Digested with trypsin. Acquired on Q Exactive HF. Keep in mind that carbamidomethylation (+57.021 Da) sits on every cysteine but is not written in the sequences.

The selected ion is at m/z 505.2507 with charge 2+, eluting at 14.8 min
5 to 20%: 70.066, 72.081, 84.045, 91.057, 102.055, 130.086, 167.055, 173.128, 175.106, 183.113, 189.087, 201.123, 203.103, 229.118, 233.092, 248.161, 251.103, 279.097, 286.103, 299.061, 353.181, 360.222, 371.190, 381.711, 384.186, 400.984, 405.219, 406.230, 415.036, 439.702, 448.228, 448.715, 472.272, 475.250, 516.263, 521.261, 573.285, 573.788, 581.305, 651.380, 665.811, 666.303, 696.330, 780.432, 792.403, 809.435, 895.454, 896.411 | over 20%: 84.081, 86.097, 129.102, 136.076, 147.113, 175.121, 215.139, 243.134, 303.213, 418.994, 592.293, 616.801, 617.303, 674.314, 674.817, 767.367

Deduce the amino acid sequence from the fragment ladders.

The precursor sits at m/z 505.2507 with charge 2+, so the neutral mass is 1008.487 Da.

y series, C-terminal residue first, counted from water plus a proton (19.018):
y1 175.121: +156.103 = R
y2 303.213: +128.092 = K
y4 581.305: +278.092 = a gap that fits D + Y, or F + M, or M + M(+15.99) (order open)
y5 696.330: +115.025 = D
y6 767.367: +71.037 = A
y7 896.411: +129.044 = E
Whole peptide (MH+) minus the last y ion: 113.08 = L/I

Putting the steps together: LEAD<gap 278.092>KR. This is not a full sequence. Read L as L or I.

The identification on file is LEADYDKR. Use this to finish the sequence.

YD accounts for the 278.092 gap (calc. 278.090).
Peptide mass: 1008.488 Da (calculated).

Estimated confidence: high
Fragment assignments: y1 = 175.121, y2 = 303.213, y4 = 581.305, y5 = 696.330, y6 = 767.367, y6++ = 384.186, y7 = 896.411, b2 = 243.134, y7-H2O++ = 439.702, a2 = 215.139, Imm-E-H2O = 84.045, Imm-K-NH3 = 84.081, Imm-L/I = 86.097, Imm-E = 102.055, Imm-Y = 136.076